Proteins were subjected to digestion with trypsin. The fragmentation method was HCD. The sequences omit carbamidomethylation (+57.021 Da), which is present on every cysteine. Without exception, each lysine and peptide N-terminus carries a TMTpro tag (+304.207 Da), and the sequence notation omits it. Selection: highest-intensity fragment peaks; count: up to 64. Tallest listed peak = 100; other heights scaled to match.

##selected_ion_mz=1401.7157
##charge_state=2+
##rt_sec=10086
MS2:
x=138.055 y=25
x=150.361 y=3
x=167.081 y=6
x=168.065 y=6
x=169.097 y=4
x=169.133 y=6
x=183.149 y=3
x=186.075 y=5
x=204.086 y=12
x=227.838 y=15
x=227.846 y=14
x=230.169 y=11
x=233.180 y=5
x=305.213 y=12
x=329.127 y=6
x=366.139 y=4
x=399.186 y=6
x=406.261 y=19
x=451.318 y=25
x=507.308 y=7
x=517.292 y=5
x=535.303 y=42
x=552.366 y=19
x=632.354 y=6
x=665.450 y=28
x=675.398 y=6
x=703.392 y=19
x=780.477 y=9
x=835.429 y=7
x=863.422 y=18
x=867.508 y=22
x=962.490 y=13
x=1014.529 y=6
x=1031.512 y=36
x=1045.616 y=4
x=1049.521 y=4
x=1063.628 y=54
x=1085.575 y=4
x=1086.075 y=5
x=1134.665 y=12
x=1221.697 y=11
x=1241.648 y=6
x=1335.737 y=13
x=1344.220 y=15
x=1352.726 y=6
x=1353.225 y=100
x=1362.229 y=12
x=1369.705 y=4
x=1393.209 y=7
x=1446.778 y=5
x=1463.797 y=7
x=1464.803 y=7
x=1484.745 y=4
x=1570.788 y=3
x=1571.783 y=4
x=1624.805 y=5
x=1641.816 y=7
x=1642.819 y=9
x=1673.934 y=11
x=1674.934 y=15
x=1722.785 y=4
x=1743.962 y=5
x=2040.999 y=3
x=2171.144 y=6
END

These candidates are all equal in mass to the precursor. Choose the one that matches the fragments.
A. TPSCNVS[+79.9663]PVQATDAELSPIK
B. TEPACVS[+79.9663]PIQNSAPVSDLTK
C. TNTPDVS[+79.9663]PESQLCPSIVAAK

It is B, TEPACVS[+79.9663]PIQNSAPVSDLTK. The b and y ion matches total 2 for A, 17 for B and 2 for C.

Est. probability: 99%
Peak identities: 169.097 -> internal PA | 305.213 -> intact tag | 329.127 -> internal PAC | 399.186 -> internal PVSD | 406.261 -> b1 | 451.318 -> y1 | 507.308 -> a2 | 517.292 -> b2-H2O | 535.303 -> b2 | 552.366 -> y2 | 632.354 -> b3 | 665.450 -> y3 | 675.398 -> a4 | 703.392 -> b4 | 780.477 -> y4 | 835.429 -> a5 | 863.422 -> b5 | 867.508 -> y5 | 962.490 -> b6 | 1031.512 -> b7-H3PO4 | 1045.616 -> y7-H2O | 1063.628 -> y7 | 1085.575 -> y18-H3PO4 2+ | 1086.075 -> y18-H3PO4 2+ 13C | 1134.665 -> y8 | 1221.697 -> y9 | 1241.648 -> b9-H3PO4 | 1335.737 -> y10 | 1352.726 -> p-H3PO4 2+ | 1369.705 -> b10-H3PO4 | 1393.209 -> p-NH3 2+ | 1446.778 -> y11-NH3 | 1463.797 -> y11 | 1464.803 -> y11 13C | 1570.788 -> b12-H3PO4 | 1571.783 -> b12-H3PO4 13C | 1641.816 -> b13-H3PO4 | 1642.819 -> b13-H3PO4 13C | 1673.934 -> y13 | 1674.934 -> y13 13C